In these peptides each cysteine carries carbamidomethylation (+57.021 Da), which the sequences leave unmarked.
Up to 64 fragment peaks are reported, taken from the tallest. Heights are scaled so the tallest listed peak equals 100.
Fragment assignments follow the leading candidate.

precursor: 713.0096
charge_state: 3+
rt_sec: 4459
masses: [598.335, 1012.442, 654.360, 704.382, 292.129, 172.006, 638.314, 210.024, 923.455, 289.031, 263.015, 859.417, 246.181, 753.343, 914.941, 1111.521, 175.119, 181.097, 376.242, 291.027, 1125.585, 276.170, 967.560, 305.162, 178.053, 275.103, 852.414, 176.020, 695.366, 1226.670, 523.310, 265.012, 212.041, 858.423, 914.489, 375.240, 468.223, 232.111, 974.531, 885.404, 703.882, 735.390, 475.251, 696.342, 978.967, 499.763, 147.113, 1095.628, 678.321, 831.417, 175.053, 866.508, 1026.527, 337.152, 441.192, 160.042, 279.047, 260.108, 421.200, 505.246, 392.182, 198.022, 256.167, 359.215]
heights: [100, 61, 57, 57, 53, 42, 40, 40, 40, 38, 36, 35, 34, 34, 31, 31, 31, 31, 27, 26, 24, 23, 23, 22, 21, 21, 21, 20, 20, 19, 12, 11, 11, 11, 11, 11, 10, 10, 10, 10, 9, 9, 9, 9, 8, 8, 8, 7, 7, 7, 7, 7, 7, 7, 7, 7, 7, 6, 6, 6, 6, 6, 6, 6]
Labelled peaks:
y8 1012.442
b2 292.129
y5 638.314
y16^2 923.455
y15^2 859.417
y2 246.181
y6 753.343
y16-NH3^2 914.941
y9 1111.521
b10 1125.585
b2-NH3 275.103
y7 852.414
b7 858.423
y4 475.251
y17-NH3^2 978.967
y1 147.113
b9 1026.527
b7-NH3^2 421.200
b9-NH3^2 505.246
Likeliest peptide: YQQGPRQPAVCVDYNDVK
Confidence: very strong
Close rivals: none in contention
Modified residues: only the fixed ones
Formula: C92H141N27O30S
Share of listed intensity explained: 36%
Backbone bonds with an ion: 11 of 17
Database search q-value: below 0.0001
Protein: PvdO (pvdO, Q9I185)
Measured neutral mass: 2136.007 Da
Residues whose order the peaks leave open: Y1-Q2, G4-Q7, P8-A9, N15-D16

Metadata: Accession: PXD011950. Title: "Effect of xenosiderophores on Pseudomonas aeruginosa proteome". Material from Pseudomonas aeruginosa PAO1 was analysed. Peptides were produced with trypsin as the protease. MS used: Q Exactive.